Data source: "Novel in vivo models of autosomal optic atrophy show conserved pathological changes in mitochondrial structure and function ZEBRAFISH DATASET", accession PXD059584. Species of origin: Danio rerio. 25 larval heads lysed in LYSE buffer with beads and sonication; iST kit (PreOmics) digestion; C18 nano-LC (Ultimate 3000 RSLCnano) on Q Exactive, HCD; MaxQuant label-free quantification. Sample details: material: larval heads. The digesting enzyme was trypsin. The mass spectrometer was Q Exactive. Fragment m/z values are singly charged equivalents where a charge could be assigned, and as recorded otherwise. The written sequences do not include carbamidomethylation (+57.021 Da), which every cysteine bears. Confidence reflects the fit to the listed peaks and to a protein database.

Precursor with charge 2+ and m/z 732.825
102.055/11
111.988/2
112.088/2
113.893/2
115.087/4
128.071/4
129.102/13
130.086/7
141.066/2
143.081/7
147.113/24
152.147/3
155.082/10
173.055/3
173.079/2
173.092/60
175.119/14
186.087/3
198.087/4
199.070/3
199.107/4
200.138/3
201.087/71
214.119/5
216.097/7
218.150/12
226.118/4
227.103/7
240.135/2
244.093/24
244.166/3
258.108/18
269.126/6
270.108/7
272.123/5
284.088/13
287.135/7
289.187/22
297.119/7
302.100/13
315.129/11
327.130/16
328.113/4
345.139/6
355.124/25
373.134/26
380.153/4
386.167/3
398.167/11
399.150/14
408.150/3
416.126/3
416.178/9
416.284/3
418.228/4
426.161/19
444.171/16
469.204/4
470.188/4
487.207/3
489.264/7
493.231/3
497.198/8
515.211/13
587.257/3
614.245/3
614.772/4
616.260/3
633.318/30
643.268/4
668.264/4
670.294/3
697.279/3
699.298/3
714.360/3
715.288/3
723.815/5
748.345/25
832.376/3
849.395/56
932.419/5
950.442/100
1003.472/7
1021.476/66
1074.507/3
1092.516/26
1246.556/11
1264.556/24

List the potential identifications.
#1 AADDDDNTKTEAAK - 0.99

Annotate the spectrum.
373.134 b4
1092.516 y10
355.124 b4-H2O
147.113 y1
289.187 y3
258.108 b3
515.211 b10-H2O++
129.102 y1-H2O
218.150 y2
102.055 imm E
143.081 b2
130.086 y1-NH3
345.139 a4
723.815 prec-H2O++
418.228 y4
115.087 a2
200.138 y2-H2O
1074.507 y10-H2O

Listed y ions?
y1, y2, y3, y4 and y10.

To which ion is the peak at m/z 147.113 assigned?
Identity of m/z 147.113: y1 - the last residue (K), charge 1+.

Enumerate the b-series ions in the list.
b2, b3 and b4.